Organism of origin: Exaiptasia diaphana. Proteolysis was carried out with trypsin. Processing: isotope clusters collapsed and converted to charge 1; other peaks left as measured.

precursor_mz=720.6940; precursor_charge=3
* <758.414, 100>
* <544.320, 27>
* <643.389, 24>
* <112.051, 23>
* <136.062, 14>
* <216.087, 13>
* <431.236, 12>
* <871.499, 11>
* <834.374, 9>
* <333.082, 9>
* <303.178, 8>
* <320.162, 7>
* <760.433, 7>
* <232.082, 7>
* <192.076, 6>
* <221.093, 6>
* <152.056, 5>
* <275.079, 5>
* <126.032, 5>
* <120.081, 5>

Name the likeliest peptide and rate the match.
YGVANDVDLNNNIDVLQQR
Conf.: very strong, 99%
Runners-up: n/a

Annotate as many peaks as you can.
221.093 (b2+) | 303.178 (y2+) | 320.162 (b3+) | 431.236 (y3+) | 544.320 (y4+) | 643.389 (y5+) | 758.414 (y6+) | 871.499 (y7+)

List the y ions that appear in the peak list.
y2, y3, y4, y5, y6 and y7.

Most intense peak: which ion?
m/z: 758.414 | Ion: y6+ | Description: the last 6 residues (DVLQQR), charge 1+